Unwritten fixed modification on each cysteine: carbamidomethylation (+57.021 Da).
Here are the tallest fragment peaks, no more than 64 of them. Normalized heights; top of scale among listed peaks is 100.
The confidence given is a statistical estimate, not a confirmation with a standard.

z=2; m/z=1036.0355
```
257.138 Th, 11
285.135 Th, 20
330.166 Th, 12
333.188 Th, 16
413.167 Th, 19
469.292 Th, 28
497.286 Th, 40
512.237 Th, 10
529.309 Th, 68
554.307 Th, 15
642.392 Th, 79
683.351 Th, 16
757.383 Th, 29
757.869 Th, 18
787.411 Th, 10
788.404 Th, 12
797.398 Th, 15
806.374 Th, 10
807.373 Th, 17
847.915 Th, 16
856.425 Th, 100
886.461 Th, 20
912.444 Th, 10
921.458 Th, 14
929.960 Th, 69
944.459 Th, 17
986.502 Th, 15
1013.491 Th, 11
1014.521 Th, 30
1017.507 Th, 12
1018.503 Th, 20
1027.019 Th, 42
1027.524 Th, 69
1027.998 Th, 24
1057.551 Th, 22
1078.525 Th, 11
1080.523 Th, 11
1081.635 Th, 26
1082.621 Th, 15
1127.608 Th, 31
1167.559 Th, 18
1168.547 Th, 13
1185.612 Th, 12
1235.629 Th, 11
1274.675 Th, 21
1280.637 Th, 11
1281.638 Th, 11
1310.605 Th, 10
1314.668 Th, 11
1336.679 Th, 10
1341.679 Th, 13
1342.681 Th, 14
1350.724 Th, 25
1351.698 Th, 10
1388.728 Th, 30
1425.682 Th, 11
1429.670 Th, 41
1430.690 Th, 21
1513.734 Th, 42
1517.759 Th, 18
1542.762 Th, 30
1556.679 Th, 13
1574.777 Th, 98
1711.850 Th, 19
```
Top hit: VLFHGENFLQEDLPVGTR
ID confidence: 0.99
Mods: none | Molecular formula: C94H143N25O28 | Matched intensity: 66% | Bond coverage: 13 of 17 | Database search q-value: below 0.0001 | Source protein: LarA-like N-terminal domain-containing protein (MXAN_1529, Q1DC42) | Organism: Myxococcus xanthus | Measured neutral mass: 2070.056 Da | Stretches of unproven order: E11-D12, P14-V15, G16-R18
Ion assignments:
```
257.138 Th, 11 "internal-FH-CO"
285.135 Th, 20 "internal-FH"
330.166 Th, 12 "?"
333.188 Th, 16 "y3"
413.167 Th, 19 "?"
469.292 Th, 28 "a4"
497.286 Th, 40 "b4"
512.237 Th, 10 "?"
529.309 Th, 68 "y5"
554.307 Th, 15 "b5"
642.392 Th, 79 "y6"
683.351 Th, 16 "b6"
757.383 Th, 29 "?"
757.869 Th, 18 "?"
787.411 Th, 10 "?"
788.404 Th, 12 "?"
797.398 Th, 15 "b7"
806.374 Th, 10 "?"
807.373 Th, 17 "?"
847.915 Th, 16 "y15-NH3^2+"
856.425 Th, 100 "y15^2+"
886.461 Th, 20 "y8"
912.444 Th, 10 "?"
921.458 Th, 14 "y16-NH3^2+"
929.960 Th, 69 "y16^2+"
944.459 Th, 17 "b8"
986.502 Th, 15 "y17^2+"
1013.491 Th, 11 "?"
1014.521 Th, 30 "y9"
1017.507 Th, 12 "?"
1018.503 Th, 20 "?"
1027.019 Th, 42 "precursor-H2O^2+"
1027.524 Th, 69 "precursor-NH3^2+"
1027.998 Th, 24 "?"
1057.551 Th, 22 "b9"
1078.525 Th, 11 "?"
1080.523 Th, 11 "?"
1081.635 Th, 26 "?"
1082.621 Th, 15 "?"
1127.608 Th, 31 "y10"
1167.559 Th, 18 "?"
1168.547 Th, 13 "?"
1185.612 Th, 12 "b10"
1235.629 Th, 11 "?"
1274.675 Th, 21 "y11"
1280.637 Th, 11 "?"
1281.638 Th, 11 "?"
1310.605 Th, 10 "?"
1314.668 Th, 11 "?"
1336.679 Th, 10 "?"
1341.679 Th, 13 "?"
1342.681 Th, 14 "?"
1350.724 Th, 25 "?"
1351.698 Th, 10 "?"
1388.728 Th, 30 "y12"
1425.682 Th, 11 "?"
1429.670 Th, 41 "b12"
1430.690 Th, 21 "?"
1513.734 Th, 42 "?"
1517.759 Th, 18 "y13"
1542.762 Th, 30 "b13"
1556.679 Th, 13 "?"
1574.777 Th, 98 "y14"
1711.850 Th, 19 "y15"
```

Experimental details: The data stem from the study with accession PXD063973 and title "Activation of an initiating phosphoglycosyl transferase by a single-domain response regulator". Species of origin: Myxococcus xanthus DK 1622. Sample conditions: strain: DK1622 background; material: cells. Cleaved with trypsin. The fragmentation method was HCD, and the measurements were made on Orbitrap Exploris 480.